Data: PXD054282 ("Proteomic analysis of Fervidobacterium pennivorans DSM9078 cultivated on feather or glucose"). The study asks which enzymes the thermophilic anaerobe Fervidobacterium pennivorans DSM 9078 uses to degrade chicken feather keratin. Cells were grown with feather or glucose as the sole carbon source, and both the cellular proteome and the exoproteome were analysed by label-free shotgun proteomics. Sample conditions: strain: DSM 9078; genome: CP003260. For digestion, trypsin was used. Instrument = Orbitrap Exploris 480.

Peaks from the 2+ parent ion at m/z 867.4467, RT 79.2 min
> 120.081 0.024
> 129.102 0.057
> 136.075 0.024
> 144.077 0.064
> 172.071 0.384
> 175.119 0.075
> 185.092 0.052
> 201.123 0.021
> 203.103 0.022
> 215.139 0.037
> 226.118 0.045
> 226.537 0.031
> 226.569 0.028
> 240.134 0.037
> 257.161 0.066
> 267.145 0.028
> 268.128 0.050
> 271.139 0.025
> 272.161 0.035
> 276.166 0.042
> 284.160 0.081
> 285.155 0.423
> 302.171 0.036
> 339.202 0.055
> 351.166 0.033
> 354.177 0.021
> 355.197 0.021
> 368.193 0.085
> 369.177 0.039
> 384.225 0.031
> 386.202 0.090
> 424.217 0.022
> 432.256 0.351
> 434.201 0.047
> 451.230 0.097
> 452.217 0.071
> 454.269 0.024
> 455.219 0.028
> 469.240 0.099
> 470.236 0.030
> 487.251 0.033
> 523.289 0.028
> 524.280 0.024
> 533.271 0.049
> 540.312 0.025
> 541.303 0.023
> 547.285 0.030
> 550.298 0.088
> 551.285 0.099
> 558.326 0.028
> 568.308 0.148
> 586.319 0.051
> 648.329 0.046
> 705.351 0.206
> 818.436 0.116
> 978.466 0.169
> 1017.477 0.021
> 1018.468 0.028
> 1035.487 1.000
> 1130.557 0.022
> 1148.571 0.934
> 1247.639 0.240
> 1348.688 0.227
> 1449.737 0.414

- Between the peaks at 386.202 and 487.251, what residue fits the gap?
  Difference 101.049, in line with threonine (T) (residue mass 101.048).

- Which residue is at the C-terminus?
  Arginine (R)

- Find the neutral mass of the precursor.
  It is 1732.879 Da, since (m/z − 1.00728) × 2 gives that value.

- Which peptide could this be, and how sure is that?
  NGITTVIGC(cam)LGTDGVTR
How sure: 99%
Lower-ranked matches: none

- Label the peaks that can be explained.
  a2 = 144.077, b2 = 172.071, y1 = 175.119, internal TT-H2O = 185.092, internal TV = 201.123, internal TT = 203.103, internal IT = 215.139, a3 = 257.161, b3-H2O = 267.145, b3-NH3 = 268.128, internal GIT = 272.161, y2 = 276.166, internal TTV-H2O = 284.160, b3 = 285.155, internal TTV = 302.171, b4-H2O = 368.193, b4-NH3 = 369.177, b4 = 386.202, y4 = 432.256, b5-H2O = 469.240, b5 = 487.251, y5 = 547.285, a6 = 558.326, b6-H2O = 568.308, b6 = 586.319, y6 = 648.329, y7 = 705.351, y8 = 818.436, y9 = 978.466, y10-H2O = 1017.477, y10-NH3 = 1018.468, y10 = 1035.487, y11-H2O = 1130.557, y11 = 1148.571, y12 = 1247.639, y13 = 1348.688, y14 = 1449.737

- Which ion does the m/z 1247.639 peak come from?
  What appears at m/z 1247.639 is y12, namely the last 12 residues (VIGCLGTDGVTR), charge 1+.

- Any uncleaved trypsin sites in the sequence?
  No.

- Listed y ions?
  y1, y2, y4, y5, y6, y7, y8, y9, y10, y11, y12, y13 and y14.

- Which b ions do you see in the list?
  b2, b3, b4, b5 and b6.